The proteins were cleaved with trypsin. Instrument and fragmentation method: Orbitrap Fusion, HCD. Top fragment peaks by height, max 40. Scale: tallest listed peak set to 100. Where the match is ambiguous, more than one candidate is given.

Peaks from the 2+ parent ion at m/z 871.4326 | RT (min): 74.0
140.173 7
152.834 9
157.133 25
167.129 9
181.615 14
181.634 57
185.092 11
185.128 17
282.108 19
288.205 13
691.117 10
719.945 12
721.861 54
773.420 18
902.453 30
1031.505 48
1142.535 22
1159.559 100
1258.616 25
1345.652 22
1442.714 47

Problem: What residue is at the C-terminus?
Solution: Arginine, symbol R.

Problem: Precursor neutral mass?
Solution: Result 1740.851 Da; calc: (m/z − 1.00728) × 2.

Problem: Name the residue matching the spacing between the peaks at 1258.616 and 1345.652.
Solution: For a gap of 87.036, the match is serine (S), with residue mass 87.032.

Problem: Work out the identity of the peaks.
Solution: 157.13 a2, 185.09 internal-PS, 185.13 b2, 288.21 y2, 721.86 y12^2+, 773.42 y6, 902.45 y7, 1031.51 y8, 1142.54 y9-NH3, 1159.56 y9, 1258.62 y10, 1345.65 y11, 1442.71 y12

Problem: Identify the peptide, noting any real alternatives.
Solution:
1) ALDPSVQEENELELR, confident, 99%

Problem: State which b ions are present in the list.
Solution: b2.

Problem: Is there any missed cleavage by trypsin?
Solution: Zero missed sites.

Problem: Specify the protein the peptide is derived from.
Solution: (thale cress) hypothetical protein (AT9943_LOCUS3133, A0A7G2E0N8), residues 404 to 418 (not unique: other genes encoding it, 4).